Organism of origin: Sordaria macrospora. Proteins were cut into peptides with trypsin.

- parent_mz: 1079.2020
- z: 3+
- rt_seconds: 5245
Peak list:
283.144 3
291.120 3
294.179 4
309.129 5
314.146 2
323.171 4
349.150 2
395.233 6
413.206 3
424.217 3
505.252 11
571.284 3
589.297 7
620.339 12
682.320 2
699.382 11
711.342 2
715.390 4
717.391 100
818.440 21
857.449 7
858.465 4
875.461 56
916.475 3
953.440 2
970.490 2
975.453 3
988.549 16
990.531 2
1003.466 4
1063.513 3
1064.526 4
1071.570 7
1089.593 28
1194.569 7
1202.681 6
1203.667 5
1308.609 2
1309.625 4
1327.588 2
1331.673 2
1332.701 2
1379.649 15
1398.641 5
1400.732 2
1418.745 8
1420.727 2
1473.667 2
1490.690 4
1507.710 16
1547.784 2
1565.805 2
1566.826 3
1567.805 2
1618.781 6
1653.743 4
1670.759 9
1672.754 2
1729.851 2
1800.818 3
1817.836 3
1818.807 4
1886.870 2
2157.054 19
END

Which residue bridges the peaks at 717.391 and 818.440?
Peak-to-peak difference 101.049; matches threonine (T), residue mass 101.048.

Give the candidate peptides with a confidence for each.
GNHPVPISNFMNAQYFSEITLGTPPQTFK 99%

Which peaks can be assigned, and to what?
291.120: b3-H2O
294.179: y2
309.129: b3
314.146: NAQ internal
323.171: PPQ internal
349.150: SNF internal
395.233: y3
424.217: TPPQ internal
505.252: b5
571.284: PPQTF internal
620.339: y5
699.382: y6-H2O
715.390: b7
717.391: y6
818.440: y7
857.449: y8-H2O
875.461: y8
916.475: b9
988.549: y9
1063.513: b10
1071.570: y10-H2O
1089.593: y10
1194.569: b11
1202.681: y11
1308.609: b12
1379.649: b13
1400.732: y13-H2O
1418.745: y13
1490.690: b14-NH3
1507.710: b14
1547.784: y14-H2O
1565.805: y14
1653.743: b15-NH3
1670.759: b15
1800.818: b16-NH3
1817.836: b16
1886.870: b17-H2O

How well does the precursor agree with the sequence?
The calculated value is m/z 1079.2009, and the resulting error is +1.0 ppm.

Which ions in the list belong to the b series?
b3, b5, b7, b9, b10, b11, b12, b13, b14, b15 and b16.

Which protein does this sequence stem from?
Peptidase A1 domain-containing protein (SMACR_03712, A0A8S8ZYK3), residues 71 to 99.

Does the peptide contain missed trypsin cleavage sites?
None present.